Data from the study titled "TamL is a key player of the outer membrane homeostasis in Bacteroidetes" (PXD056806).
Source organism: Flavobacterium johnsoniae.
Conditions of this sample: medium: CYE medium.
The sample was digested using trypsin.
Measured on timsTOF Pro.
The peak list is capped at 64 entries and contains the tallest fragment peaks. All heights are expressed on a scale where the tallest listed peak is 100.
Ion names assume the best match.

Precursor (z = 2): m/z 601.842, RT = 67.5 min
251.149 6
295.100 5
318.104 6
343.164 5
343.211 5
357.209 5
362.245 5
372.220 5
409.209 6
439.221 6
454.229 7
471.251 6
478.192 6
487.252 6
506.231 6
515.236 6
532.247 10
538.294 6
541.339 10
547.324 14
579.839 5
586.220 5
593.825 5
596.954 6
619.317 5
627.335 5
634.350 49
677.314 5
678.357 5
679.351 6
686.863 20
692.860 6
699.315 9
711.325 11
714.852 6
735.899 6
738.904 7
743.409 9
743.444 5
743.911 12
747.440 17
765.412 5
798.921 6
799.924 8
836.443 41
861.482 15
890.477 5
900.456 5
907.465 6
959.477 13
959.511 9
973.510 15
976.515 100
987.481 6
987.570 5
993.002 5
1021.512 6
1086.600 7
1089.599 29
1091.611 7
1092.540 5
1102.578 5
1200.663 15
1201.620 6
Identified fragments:
343.164 internal IDN
439.221 b4-NH3
547.324 y4
634.350 y5
747.440 y6
861.482 y7
959.477 y8-NH3
976.515 y8
1089.599 y9
Peptide call: IIDNISWTIK
Reliability: 50%
Competing matches: ILDNISWTIK [50%]
These differ only by I and L, which have the same mass.
Precursor neutral mass: 1201.669 Da
Apparently also in the isolation window: MGELTANLHAYIDQVK [z=3] - b5 532.247, y6 765.412, y8 973.510, y9 1086.600